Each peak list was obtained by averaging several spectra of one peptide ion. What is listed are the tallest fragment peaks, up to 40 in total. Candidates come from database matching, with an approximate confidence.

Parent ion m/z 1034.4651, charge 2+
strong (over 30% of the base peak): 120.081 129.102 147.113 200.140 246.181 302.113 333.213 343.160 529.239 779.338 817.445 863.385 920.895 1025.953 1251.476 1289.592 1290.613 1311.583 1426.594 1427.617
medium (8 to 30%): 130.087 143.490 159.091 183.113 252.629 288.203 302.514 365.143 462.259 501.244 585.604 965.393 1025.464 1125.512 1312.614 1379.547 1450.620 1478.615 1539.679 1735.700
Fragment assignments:
  129.10 y1-H2O
  130.09 y1-NH3
  147.11 y1
  159.09 imm. W
  200.14 a2
  246.18 y2
  302.11 int(DW)
  333.21 y3
  343.16 b3
  462.26 y4
  501.24 a4
  529.24 b4
  779.34 b6
  817.45 y7
  863.39 y15^2+
  920.90 y16^2+
  965.39 b8
  1025.46 parent-H2O^2+
  1025.95 parent-NH3^2+
  1251.48 b11
  1289.59 y12
  1290.61 y12 M+1
  1379.55 b12
  1426.59 y13
  1427.62 y13 M+1
  1450.62 a13
  1478.62 b13
  1539.68 y14
  1735.70 b15
Interpretation: NIDWLDGEGNDQVQESVK with a sodium ion in place of a proton (+21.982 Da) (unlocalised) (99%)
From protein: Respiratory nitrate reductase 1 alpha chain (narG, P09152); Taxon: Escherichia coli

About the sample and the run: Organism(s): Escherichia coli. Fragmentation was done with HCD.